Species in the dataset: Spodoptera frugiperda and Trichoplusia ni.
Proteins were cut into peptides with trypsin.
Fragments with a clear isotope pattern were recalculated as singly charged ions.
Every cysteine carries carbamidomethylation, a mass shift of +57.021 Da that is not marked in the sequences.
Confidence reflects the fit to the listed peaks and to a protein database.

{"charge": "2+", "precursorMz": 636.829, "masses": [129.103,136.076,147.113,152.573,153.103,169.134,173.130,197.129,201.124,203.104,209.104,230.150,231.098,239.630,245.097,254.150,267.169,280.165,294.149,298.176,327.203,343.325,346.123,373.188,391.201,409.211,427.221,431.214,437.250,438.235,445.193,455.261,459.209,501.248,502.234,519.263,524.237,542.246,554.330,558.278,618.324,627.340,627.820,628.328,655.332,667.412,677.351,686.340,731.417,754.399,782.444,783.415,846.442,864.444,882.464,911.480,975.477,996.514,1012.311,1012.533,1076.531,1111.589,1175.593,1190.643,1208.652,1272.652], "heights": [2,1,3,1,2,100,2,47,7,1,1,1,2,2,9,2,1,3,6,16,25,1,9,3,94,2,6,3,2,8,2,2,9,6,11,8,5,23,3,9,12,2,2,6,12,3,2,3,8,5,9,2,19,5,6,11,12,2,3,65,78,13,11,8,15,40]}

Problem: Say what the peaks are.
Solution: 147.113 [y1 +K] | 294.149 [y2 +M(ox)] | 391.201 [y3 +P] | 519.263 [y4 +Q] | 618.324 [y5 +V] | 731.417 [y6 +I] | 846.442 [y7 +D] | 975.477 [y8 +E] | 1076.531 [y9 +T] | 1175.593 [y10 +V] | 197.129 [b2 +PV] | 298.176 [b3 +T] | 427.221 [b4 +E] | 542.246 [b5 +D] | 655.332 [b6 +I] | 754.399 [b7 +V] | 882.464 [b8 +Q] | 129.103 [y1-H2O] | 230.150 [y2-CH4SO] | 327.203 [y3-CH4SO] | 373.188 [y3-H2O] | 455.261 [y4-CH4SO] | 501.248 [y4-H2O] | 502.234 [y4-NH3] | 554.330 [y5-CH4SO] | 667.412 [y6-CH4SO] | 782.444 [y7-CH4SO] | 911.480 [y8-CH4SO] | 1012.533 [y9-CH4SO] | 280.165 [b3-H2O] | 409.211 [b4-H2O] | 524.237 [b5-H2O] | 864.444 [b8-H2O] | 169.134 [a2] | 627.340 [a6] | 627.820 [parent-H2O++] | 1272.652 [parent] | 173.130 [VT-CO internal] | 201.124 [VT internal] | 203.104 [TE-CO internal] | 231.098 [TE internal] | 245.097 [PM(ox) internal] | 346.123 [TED internal] | 445.193 [VTED internal] | 459.209 [TEDI internal]

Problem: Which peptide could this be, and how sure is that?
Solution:
1. PVTEDIVQPM(ox)K (confident, 99%)

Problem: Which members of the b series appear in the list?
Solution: b2, b3, b4, b5, b6, b7 and b8.

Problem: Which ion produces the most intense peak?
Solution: That's a2 at m/z 169.134, in other words the first 2 residues (PV), charge 1+, minus CO.